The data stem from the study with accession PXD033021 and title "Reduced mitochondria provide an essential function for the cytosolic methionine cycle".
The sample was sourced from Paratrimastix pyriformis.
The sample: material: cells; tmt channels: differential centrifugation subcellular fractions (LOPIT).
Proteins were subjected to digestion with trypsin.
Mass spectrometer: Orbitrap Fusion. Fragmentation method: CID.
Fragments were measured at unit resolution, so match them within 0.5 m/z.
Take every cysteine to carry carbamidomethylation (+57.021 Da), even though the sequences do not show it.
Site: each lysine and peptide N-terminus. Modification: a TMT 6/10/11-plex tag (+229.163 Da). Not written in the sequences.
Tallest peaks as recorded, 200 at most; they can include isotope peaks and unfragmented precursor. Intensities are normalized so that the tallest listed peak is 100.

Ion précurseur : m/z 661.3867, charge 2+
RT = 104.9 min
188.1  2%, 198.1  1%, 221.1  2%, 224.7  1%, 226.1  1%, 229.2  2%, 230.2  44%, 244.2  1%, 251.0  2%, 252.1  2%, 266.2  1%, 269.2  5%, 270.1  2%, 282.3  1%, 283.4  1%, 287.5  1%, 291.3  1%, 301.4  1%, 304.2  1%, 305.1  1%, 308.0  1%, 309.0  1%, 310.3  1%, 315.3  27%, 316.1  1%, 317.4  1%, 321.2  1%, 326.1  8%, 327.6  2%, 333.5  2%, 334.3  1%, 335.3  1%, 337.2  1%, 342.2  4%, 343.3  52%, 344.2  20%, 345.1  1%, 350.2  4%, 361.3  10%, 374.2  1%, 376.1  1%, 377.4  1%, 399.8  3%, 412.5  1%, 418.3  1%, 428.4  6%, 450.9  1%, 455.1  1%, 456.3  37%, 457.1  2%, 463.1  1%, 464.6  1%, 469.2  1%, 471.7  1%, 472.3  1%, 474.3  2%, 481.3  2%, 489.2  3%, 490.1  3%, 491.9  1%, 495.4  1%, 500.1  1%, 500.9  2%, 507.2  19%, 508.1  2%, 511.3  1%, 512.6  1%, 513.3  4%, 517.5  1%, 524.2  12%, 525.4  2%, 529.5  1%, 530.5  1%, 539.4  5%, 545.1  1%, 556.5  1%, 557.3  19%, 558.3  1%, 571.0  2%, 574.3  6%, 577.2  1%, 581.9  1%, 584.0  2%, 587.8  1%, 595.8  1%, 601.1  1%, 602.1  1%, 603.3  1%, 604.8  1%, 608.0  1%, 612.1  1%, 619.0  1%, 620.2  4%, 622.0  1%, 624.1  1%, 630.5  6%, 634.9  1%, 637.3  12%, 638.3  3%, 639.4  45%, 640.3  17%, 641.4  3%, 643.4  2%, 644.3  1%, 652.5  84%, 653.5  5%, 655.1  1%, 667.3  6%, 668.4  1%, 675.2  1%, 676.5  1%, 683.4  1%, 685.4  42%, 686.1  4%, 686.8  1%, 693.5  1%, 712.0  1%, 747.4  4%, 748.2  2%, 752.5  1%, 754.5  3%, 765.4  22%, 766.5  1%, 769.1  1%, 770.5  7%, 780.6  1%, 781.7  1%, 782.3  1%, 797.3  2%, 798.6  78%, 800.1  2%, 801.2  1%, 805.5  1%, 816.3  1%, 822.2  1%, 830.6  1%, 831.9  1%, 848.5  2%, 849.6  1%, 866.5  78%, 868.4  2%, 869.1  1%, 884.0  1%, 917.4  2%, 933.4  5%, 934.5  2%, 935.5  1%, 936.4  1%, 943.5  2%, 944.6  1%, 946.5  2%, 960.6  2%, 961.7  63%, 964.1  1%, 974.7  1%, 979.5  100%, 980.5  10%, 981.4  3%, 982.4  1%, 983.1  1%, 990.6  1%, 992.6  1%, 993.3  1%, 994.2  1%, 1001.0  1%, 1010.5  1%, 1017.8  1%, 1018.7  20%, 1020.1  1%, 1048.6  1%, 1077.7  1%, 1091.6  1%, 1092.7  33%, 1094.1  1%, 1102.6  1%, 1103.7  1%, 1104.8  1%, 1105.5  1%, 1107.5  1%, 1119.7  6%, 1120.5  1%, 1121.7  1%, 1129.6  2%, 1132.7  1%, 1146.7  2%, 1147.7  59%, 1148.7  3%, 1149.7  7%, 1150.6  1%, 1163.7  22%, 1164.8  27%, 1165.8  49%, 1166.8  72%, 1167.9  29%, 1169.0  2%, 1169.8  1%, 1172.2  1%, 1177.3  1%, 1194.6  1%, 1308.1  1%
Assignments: a1 = 315.3, b1 = 343.3, y3 = 361.3, a2 = 428.4, b2 = 456.3, y4-NH3 = 507.2, y4-NH3 isotope = 508.1, y4 = 524.2, b3-H2O = 539.4, b3 = 557.3, b3 isotope = 558.3, y5 = 637.3, y5 isotope = 638.3, precursor-H2O++ = 652.5, b4 = 685.4, y6-H2O = 747.4, y6-H2O isotope = 748.2, y6 = 765.4, y6 isotope = 766.5, a5 = 770.5, b5 = 798.6, y7-H2O = 848.5, y7-H2O isotope = 849.6, y7 = 866.5, b6 = 961.7, y8 = 979.5, y8 isotope = 980.5, b7 = 1018.7, a8 = 1119.7, b8 = 1147.7, b8 isotope = 1148.7
Match: LLTQLYGER
Estimated probability: 99%
Mods: only the fixed ones | Monoisotopic mass: 1320.7604 Da | Error: -1.2 ppm | Intensity explained: 58% | Bond coverage: 8 of 8 | Protein: Pyruvate:ferredoxin oxidoreductase (PAPYR_12211, A0ABQ8U3W5) | Protein's organism: Paratrimastix pyriformis | Neutral mass: 1320.759 Da | Residues whose order the peaks leave open: none